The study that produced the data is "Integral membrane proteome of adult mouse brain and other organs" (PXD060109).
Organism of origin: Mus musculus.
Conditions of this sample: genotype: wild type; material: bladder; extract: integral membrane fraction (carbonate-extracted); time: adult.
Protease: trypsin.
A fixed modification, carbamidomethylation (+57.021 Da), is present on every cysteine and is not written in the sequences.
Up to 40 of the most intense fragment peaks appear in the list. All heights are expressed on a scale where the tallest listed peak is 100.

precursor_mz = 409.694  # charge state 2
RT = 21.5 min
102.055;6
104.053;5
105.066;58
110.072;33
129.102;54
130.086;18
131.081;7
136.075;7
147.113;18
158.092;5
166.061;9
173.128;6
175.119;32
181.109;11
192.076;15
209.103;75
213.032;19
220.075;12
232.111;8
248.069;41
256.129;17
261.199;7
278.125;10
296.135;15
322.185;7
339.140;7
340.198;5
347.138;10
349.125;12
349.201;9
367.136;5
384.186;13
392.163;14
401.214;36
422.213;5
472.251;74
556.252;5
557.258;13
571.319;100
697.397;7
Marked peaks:
imm. E 102.055
y(1)-NH3 158.092
y(1) 175.119
a(2) 220.075
b(2) 248.069
b(3) 347.138
y(3)-NH3 384.186
y(3) 401.214
y(4) 472.251
y(5) 571.319
Peptide candidates:
1. SCVAPER (prob. 90%)
Modified residues: only the fixed ones | Molecular formula: C32H55N11O12S | Calculated monoisotopic mass: 817.3752 Da | Matched intensity: 41% | Bond coverage: 4 of 6 | Species: Mus musculus | Residues whose order the peaks leave open: S1-C2, P5-E6